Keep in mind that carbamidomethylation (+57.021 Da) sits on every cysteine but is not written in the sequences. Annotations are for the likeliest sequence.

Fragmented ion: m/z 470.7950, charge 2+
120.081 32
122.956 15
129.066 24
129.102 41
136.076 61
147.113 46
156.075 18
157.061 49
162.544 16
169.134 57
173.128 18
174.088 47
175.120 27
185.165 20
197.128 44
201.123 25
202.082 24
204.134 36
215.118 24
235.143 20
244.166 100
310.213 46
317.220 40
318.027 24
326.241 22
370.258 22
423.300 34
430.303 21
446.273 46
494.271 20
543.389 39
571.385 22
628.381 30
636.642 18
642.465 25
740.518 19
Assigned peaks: y1 (147.11); y2 (204.13); y3 (317.22); y4 (430.30); y5 (543.39); y7++ (370.26); b2 (202.08); y1-H2O (129.10); a2 (174.09); PVL internal (310.21); VLL internal (326.24); PVLL internal (423.30)
Assignment: NSPVLLLGK
Confidence: 0.99
Mods: none
Error: +0.1 ppm
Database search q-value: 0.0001
Protein: Cysteine protease ATG4C (ATG4C, Q96DT6)
Taxon: Homo sapiens
Stretches of unproven order: N1-S2, P3-V4

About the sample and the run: Sample: Homo sapiens. Experimental condition: strain: OSU-CLL; material: cells; treatment: alkyne-tagged analog 19; time: 2 h; extract: click-chemistry biotin azide streptavidin pull-down, tryptic digest. The digesting enzyme was trypsin. The mass spectrometer used was Orbitrap Fusion Lumos, with HCD as the fragmentation method.